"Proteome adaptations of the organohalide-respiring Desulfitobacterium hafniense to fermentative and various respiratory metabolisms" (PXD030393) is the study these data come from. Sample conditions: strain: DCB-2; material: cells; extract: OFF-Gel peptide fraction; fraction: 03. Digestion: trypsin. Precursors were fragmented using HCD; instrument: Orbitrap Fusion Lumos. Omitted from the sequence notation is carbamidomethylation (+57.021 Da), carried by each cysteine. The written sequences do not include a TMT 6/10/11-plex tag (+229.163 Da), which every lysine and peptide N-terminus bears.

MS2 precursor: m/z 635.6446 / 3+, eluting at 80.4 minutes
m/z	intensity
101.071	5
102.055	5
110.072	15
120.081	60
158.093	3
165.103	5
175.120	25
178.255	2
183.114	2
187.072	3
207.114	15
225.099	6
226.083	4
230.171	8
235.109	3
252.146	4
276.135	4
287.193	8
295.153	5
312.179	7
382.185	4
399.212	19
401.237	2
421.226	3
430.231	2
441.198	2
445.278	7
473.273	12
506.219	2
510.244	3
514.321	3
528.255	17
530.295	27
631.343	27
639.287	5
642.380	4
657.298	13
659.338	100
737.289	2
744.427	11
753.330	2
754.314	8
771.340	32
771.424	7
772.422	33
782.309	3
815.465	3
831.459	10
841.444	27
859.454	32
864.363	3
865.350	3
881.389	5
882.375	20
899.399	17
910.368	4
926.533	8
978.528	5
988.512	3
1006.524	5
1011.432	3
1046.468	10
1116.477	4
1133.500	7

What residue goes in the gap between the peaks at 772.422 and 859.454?
Gap 87.032: serine (S), residue mass 87.032.

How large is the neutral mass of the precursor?
Subtract 1.00728 from the m/z and multiply the result by 3: 1903.912 Da.

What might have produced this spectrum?
1. GWGELSFQNEESHR (almost certain)

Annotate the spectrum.
b4 659.338
immonium F 120.081
b5 772.422
b6 859.454
y6 771.340
b6-18 841.444
a4 631.343
b3 530.295
y1 175.120
y7-17 882.375
y3 399.212
y7 899.399
y4 528.255
immonium H 110.072
int(SF-28) 207.114
y5 657.298
b2 473.273
a5 744.427
y8 1046.468
a6 831.459
y6-17 754.314
b1 287.193
intact tag 230.171
y9 1133.500
y2 312.179
a2 445.278
int(SH) 225.099
y2-17 295.153
y5-18 639.287
y7-18 881.389
a7 978.528
immonium E 102.055
b7 1006.524
immonium Q 101.071
y3-17 382.185
int(FQ) 276.135
y9-17 1116.477
y4-18 510.244
y1-17 158.093
int(GE) 187.072
int(SF) 235.109
b7-18 988.512
y7-18(2+) 441.198
y6-18 753.330